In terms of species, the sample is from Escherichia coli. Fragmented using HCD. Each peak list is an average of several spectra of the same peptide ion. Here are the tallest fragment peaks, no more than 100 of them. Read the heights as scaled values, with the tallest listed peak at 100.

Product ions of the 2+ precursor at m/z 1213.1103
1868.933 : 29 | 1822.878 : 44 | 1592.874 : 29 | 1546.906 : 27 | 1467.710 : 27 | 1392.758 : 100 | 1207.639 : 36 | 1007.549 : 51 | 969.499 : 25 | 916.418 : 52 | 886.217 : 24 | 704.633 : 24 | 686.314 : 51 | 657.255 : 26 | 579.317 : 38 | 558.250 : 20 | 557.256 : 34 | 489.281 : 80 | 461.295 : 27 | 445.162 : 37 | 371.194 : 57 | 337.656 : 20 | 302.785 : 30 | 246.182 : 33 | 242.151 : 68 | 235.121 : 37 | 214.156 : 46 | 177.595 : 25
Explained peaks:
246.182	y2+
579.317	y5+
1007.549	y9+
1207.639	y11+
1392.758	y13+
1592.874	y15+
1868.933	y17+
242.151	b2+
371.194	b3+
557.256	b5+
686.314	b6+
916.418	b8-H2O+
214.156	a2+
445.162	internal-EGEE
489.281	internal-VELF
558.250	b5+ iso1
Ranking:
1) [Carbamidomethyl]-LAEGEEFTVGQSISVELFADVK: 0.90
Modifications: carbamidomethylation on the N-terminus
Elemental formula: C108H169N25O38
Cleavages seen: 10 of 21
Organism: Escherichia coli
Order not shown by the fragments: L1-A2, G4-E5, T8-V9, G10-Q11, S12-I13, S14-L17, F18-D20, V21-K22